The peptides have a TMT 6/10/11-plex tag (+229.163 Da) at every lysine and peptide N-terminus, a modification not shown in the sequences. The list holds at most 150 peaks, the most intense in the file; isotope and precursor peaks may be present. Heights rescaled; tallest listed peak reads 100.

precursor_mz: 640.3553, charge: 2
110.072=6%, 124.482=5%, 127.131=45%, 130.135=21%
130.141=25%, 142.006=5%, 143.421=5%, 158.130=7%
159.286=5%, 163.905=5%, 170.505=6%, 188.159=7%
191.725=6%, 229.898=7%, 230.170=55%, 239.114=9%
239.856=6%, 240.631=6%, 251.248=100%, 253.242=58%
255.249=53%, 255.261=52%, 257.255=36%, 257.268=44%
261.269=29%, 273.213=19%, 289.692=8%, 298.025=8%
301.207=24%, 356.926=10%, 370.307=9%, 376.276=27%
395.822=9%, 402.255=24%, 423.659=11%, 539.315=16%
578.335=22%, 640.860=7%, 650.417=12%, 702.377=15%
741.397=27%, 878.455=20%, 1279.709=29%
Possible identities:
* ATHYSDK [0.99]
Modified residues: only the fixed ones | Monoisotopic mass: 1278.6974 Da | Precursor mass error: -1.1 ppm | Explained intensity: 42% | Source protein: Oleosin (KIW84_035287, A0A9D4Y0S6) | Position in protein: 53-59 | Species: Pisum sativum | Order not fixed by the main ion series: S5-D6
Interpreted peaks:
| m/z | ion |
|---|---|
| 230.17 | intact tag |
| 127.13 | reporter |
| 1279.71 | p |
| 376.28 | y1 |
| 741.40 | y4 |
| 130.14 | reporter |
| 301.21 | b1 |
| 402.26 | b2 |
| 578.34 | y3 |
| 130.14 | reporter |
| 878.46 | y5 |
| 273.21 | a1 |
| 539.32 | b3 |
| 702.38 | b4 |
| 110.07 | immonium H |

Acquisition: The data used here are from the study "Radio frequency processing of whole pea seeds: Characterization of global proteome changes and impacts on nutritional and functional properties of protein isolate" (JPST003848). Derived from Lathyrus oleraceus subsp. oleraceus. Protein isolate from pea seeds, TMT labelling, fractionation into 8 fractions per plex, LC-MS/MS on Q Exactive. Conditions of this sample: material: seed protein isolate. Digestion of the proteins employed trypsin. Tandem mass spectra were obtained on Q Exactive.